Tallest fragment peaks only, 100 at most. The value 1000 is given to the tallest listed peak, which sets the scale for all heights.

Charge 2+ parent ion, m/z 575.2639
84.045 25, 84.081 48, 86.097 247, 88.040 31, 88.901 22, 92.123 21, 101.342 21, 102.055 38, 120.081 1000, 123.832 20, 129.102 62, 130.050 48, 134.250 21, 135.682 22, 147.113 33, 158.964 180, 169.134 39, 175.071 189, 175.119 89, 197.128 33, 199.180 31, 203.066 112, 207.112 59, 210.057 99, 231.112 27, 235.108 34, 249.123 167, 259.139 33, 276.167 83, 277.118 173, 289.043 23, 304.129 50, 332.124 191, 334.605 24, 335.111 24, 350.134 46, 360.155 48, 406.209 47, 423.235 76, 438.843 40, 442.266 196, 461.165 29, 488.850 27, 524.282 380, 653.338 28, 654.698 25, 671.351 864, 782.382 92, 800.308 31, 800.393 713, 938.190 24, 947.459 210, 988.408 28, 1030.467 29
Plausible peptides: {"DSFEFTFTR": "99%"}
Molecular formula: C53H72N12O17 | Theoretical neutral mass: 1148.5138 Da | Matched intensity: 76% | Source protein: Blue (type 1) copper domain-containing protein (NVIE_025630, A0A060HMW5) | Position in protein: 231-239 | Neutral mass: 1148.513 Da | Stretches of unproven order: D1-S2
Marked peaks:
84.045	Imm-E-H2O
88.040	a(1)
102.055	Imm-E
120.081	Imm-F
175.071	a(2)
175.119	y(1)
203.066	b(2)
207.112	internal SF-CO
231.112	internal FT-H2O
235.108	internal SF
249.123	internal FT
259.139	y(2)-NH3
276.167	y(2)
277.118	internal FE
332.124	b(3)-H2O
350.134	b(3)
406.209	y(3)-NH3
423.235	y(3)
461.165	b(4)-H2O
524.282	y(4)
653.338	y(5)-H2O
671.351	y(5)
782.382	y(6)-H2O
800.393	y(6)
947.459	y(7)

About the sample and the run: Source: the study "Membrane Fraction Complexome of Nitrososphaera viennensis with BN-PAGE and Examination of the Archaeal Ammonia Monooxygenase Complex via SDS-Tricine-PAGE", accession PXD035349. In terms of species, the sample is from Nitrososphaera viennensis EN76. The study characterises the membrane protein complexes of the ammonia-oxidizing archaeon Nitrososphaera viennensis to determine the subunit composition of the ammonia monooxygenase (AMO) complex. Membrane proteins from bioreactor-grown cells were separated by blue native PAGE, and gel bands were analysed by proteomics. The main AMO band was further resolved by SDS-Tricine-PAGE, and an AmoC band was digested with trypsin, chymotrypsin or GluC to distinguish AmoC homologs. Recorded for this sample: strain: EN76; material: membrane fraction; medium: freshwater medium with ammonium chloride and pyruvate; setting: continuous bioreactor culture; extract: n-dodecyl-beta-D-maltoside solubilised membrane proteins, gel bands. Enzymatic digestion was performed using trypsin. Run on Q Exactive HF. Fragment m/z values are singly charged equivalents where a charge could be assigned, and as recorded otherwise.